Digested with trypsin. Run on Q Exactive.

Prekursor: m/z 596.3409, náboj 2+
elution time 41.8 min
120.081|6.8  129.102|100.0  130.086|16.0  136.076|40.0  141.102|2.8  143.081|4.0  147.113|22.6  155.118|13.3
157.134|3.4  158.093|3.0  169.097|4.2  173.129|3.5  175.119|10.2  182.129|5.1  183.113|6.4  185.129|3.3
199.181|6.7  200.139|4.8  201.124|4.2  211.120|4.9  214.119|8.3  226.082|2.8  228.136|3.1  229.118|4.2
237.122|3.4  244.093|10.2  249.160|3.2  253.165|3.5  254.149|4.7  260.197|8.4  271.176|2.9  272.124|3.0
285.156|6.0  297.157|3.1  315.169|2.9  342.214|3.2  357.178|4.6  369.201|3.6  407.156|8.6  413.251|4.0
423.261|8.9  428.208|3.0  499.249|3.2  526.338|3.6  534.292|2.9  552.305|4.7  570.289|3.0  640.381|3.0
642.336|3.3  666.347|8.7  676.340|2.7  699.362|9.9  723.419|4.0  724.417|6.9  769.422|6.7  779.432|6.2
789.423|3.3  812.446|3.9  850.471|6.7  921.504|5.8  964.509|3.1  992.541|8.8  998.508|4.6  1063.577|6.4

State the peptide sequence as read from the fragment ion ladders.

The precursor's neutral mass is 1190.667 Da, given m/z 596.3409 and charge 2+.

y ladder from the C-terminus, baseline water + proton = 19.018:
y1 147.113: +128.095 = K
y2 260.197: +113.084 = L/I
y3 423.261: +163.064 = Y
y4 552.305: +129.044 = E
y5 666.347: +114.042 = N
y6 779.432: +113.085 = L/I
y7 850.471: +71.039 = A
y8 921.504: +71.033 = A
y9 992.541: +71.037 = A
y10 1063.577: +71.036 = A
The gap from the last y ion to the whole peptide (MH+) is 128.10, which corresponds to K

For the b series, read from the N-terminus and start from a proton (1.007):
b2 200.139: +199.132 = maybe A + K; order not shown
b3 271.176: +71.037 = A
b4 342.214: +71.038 = A
b5 413.251: +71.037 = A
b6 526.338: +113.087 = L/I
b7 640.381: +114.043 = N
b8 769.422: +129.041 = E
Beyond the last b ion, up to the whole peptide (MH+, less water): 404.24 = an unread stretch

Result: KAAAAINEYLK, 1190.666 Da (calculated). The mass differences alone cannot distinguish L from I.

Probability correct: 99%
Fragment matches:
y1	147.113
y2	260.197
y3	423.261
y4	552.305
y5	666.347
y6	779.432
y7	850.471
y8	921.504
y9	992.541
y10	1063.577
b2	200.139
b3	271.176
b4	342.214
b5	413.251
b6	526.338
b7	640.381
b8	769.422
y1-H2O	129.102
y1-NH3	130.086
y4-H2O	534.292
b2-H2O	182.129
b2-NH3	183.113
b3-H2O	253.165
b3-NH3	254.149
AA internal	143.081
AI-CO internal	157.134
AI internal	185.129
AAA internal	214.119
NE-H2O internal	226.082
IN internal	228.136
NE internal	244.093
AAAA internal	285.156
INE internal	357.178
NEY internal	407.156
immonium Y	136.076